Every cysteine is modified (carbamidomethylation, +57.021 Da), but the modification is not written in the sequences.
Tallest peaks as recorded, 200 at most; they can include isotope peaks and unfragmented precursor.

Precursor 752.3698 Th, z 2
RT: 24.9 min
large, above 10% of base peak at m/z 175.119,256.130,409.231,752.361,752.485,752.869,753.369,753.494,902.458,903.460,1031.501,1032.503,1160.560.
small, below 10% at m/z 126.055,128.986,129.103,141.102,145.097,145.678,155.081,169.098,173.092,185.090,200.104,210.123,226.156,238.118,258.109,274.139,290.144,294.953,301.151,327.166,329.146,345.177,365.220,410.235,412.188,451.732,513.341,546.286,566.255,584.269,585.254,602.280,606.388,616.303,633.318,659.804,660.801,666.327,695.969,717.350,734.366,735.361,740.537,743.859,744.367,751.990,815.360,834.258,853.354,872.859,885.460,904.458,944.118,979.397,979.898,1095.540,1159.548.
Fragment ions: 141.102 int PA-CO, 145.097 a2, 155.081 b2-H2O, 169.098 int PA, 173.092 b2, 175.119 y1, 200.104 int AQ, 256.130 b3-H2O, 258.109 int QE, 274.139 b3, 301.151 int TAQ, 327.166 b4-H2O, 329.146 int AQE, 345.177 b4, 409.231 y3, 410.235 y3+i, 451.732 y8^2, 546.286 y4, 584.269 b6-H2O, 585.254 b6-NH3, 602.280 b6, 616.303 y5-NH3, 633.318 y5, 666.327 y12^2, 717.350 y6-NH3, 734.366 y6, 743.859 parent-NH3^2, 744.367 parent-NH3^2+i, 902.458 y8, 903.460 y8+i, 904.458 y8+2i, 1031.501 y9, 1032.503 y9+i, 1159.548 y10
Peptide: ATTAQEPATSHPHR, 99%
PTMs: none
Chemical formula: C62H98N22O22
Monoisotopic mass: 1502.7226 Da
Mass error: +1.6 ppm
Bonds covered: 10 of 13
Residues whose order the peaks leave open: A1-T2, P7-A8, P12-H13

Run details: The sample under study is from Homo sapiens. Fragmentation method: HCD.